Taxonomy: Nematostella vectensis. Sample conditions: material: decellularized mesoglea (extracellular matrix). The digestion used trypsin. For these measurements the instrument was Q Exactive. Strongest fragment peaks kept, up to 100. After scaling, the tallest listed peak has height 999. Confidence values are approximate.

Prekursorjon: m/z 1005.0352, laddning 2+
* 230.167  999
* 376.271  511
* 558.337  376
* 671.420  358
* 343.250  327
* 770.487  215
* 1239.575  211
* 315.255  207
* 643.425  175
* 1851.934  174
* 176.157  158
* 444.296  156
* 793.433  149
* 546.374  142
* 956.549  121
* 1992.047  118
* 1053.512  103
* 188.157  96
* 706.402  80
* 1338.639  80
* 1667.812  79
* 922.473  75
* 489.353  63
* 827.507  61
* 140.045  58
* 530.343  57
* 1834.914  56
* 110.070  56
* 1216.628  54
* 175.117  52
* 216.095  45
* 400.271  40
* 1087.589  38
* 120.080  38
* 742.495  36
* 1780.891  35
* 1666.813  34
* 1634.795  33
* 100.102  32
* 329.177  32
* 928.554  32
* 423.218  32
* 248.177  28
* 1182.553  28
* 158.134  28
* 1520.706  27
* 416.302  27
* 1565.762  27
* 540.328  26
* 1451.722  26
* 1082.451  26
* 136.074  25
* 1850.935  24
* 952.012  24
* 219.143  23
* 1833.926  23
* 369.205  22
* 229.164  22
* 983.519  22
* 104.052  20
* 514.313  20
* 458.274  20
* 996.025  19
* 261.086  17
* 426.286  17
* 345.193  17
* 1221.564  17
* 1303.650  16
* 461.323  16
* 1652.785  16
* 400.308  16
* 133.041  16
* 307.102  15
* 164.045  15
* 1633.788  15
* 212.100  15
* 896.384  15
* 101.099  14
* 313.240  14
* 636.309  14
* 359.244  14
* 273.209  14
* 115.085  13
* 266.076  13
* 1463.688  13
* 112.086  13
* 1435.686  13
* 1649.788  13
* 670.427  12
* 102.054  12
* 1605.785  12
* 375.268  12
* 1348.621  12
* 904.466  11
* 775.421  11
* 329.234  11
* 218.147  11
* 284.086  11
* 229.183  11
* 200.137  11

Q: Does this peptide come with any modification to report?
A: Yes, this peptide has a TMT 6/10/11-plex tag on the N-terminus, carbamidomethylation on C11 and a TMT 6/10/11-plex tag on K14.

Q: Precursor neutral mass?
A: 2008.056 Da, obtained as 2 × (m/z − 1.00728).

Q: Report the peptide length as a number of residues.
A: It has 14 residues.

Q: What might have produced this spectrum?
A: [+229.1629]-LTNLVGEMESC[+57.0215]GIK[+229.1629] (prob. 99%)

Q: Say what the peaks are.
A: 102.054 [immonium E] | 104.052 [immonium M] | 133.041 [immonium C(cam)] | 216.095 [internal TN] | 230.167 [whole tag] | 261.086 [internal EM] | 315.255 [a1] | 329.177 [internal TNL] | 343.250 [b1] | 359.244 [y1-NH3] | 376.271 [y1] | 416.302 [a2] | 426.286 [b2-H2O] | 444.296 [b2] | 489.353 [y2] | 530.343 [a3] | 540.328 [b3-H2O] | 546.374 [y3] | 558.337 [b3] | 643.425 [a4] | 671.420 [b4] | 706.402 [y4] | 742.495 [a5] | 770.487 [b5] | 775.421 [y5-H2O] | 793.433 [y5] | 827.507 [b6] | 904.466 [y6-H2O] | 922.473 [y6] | 928.554 [a7] | 956.549 [b7] | 996.025 [parent-H2O 2+] | 1053.512 [y7] | 1087.589 [b8] | 1182.553 [y8] | 1216.628 [b9] | 1221.564 [y9-H2O] | 1239.575 [y9] | 1303.650 [b10] | 1338.639 [y10] | 1435.686 [a11] | 1451.722 [y11] | 1463.688 [b11] | 1520.706 [b12] | 1565.762 [y12] | 1605.785 [a13] | 1633.788 [b13] | 1649.788 [y13-NH3] | 1666.813 [y13]